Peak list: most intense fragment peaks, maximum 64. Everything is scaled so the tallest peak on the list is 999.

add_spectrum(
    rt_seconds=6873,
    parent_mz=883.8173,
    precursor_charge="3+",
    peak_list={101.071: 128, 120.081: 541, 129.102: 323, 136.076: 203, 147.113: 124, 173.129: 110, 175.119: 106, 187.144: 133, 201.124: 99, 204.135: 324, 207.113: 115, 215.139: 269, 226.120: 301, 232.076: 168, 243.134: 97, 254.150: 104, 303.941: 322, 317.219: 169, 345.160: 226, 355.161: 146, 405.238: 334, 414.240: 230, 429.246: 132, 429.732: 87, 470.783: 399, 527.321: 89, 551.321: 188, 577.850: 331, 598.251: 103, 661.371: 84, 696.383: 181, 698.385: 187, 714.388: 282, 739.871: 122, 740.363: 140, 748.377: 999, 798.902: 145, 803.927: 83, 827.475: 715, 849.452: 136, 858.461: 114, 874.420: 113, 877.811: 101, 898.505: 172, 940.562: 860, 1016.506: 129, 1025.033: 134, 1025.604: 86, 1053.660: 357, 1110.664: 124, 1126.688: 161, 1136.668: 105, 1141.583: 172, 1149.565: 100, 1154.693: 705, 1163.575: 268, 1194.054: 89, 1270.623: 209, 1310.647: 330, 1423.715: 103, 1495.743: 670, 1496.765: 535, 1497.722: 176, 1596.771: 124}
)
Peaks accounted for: 101.071 imm. Q | 120.081 imm. F | 129.102 y1-H2O | 147.113 y1 | 173.129 int(VT-CO) | 187.144 int(LT-CO) | 201.124 int(VT) | 204.135 y2 | 215.139 int(LT) | 226.120 int(PQ) | 317.219 y3 | 355.161 int(PQE) | 405.238 b8-H2O++ | 414.240 b8++ | 470.783 b9++ | 527.321 b10++ | 551.321 y5 | 577.850 b11++ | 598.251 int(PQENE) | 696.383 b7-H2O | 698.385 y6 | 714.388 b7 | 739.871 y13-NH3++ | 748.377 y13++ | 798.902 y14++ | 827.475 b8 | 877.811 precursor-H2O+++ | 898.505 y8 | 940.562 b9 | 1136.668 b11-H2O | 1141.583 y10 | 1154.693 b11 | 1270.623 y11 | 1495.743 y13
Best candidate: RVTNVGSLLLTPQENESLFSFLGK (99%)
PTMs: none
Calculated monoisotopic mass: 2648.4174 Da
Precursor mass error: +4.8 ppm
Matched intensity: 67%
From protein: Actin nucleation-promoting factor WASL (Wasl, Q91YD9)
Observed mass: 2648.430 Da
Looks chimeric with: AC[+57.0215]LIFFDEIDAIGGAR (2+), giving 175.119 y1 | 232.076 b2 | 345.160 b3 | 1016.506 y10 | 1163.575 y11 | 1310.647 y12

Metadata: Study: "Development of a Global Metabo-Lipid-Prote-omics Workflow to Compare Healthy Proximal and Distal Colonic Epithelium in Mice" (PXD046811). Sample species: Mus musculus. Proteins were subjected to digestion with trypsin. Fragmentation was carried out by HCD, with Q Exactive HF-X as the instrument.